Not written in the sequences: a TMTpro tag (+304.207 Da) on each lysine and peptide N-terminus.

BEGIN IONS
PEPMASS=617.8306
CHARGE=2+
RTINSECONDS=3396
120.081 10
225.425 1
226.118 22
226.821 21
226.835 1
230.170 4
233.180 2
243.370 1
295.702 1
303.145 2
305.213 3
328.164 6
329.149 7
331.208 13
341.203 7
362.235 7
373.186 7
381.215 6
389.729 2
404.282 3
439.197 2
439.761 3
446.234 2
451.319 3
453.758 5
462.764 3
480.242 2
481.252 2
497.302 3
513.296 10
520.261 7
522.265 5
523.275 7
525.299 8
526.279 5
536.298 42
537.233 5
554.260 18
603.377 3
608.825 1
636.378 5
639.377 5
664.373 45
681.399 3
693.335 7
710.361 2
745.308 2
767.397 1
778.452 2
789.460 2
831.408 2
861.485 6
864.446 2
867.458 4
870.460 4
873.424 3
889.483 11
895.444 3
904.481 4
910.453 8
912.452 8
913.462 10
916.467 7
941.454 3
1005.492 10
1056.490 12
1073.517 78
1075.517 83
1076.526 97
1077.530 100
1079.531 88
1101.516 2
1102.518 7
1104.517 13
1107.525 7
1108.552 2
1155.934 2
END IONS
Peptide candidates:
1. GYRPQFY - 95%
PTMs: only the fixed ones | Precursor error: -0.0 ppm | Explained intensity: 16% | Bond coverage: 5 of 6 | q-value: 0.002 | Organism: Bdellovibrio bacteriovorus | Observed mass: 1233.647 Da | Order not fixed by the main ion series: F6-Y7
Fragment ions: [(329.149, "y2"), (554.260, "y4"), (710.361, "y5"), (873.424, "y6"), (362.235, "b1"), (525.299, "b2"), (681.399, "b3"), (778.452, "b4"), (389.729, "b4++"), (453.758, "b5++"), (439.197, "y3-H2O"), (537.233, "y4-NH3"), (693.335, "y5-NH3"), (664.373, "b3-NH3"), (381.215, "b4-NH3++"), (889.483, "b5-NH3"), (497.302, "a2"), (608.825, "parent-H2O++"), (120.081, "immonium F"), (305.213, "tag ion")]

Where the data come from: Digest: trypsin. What were the spectra measured on? Orbitrap Fusion Lumos.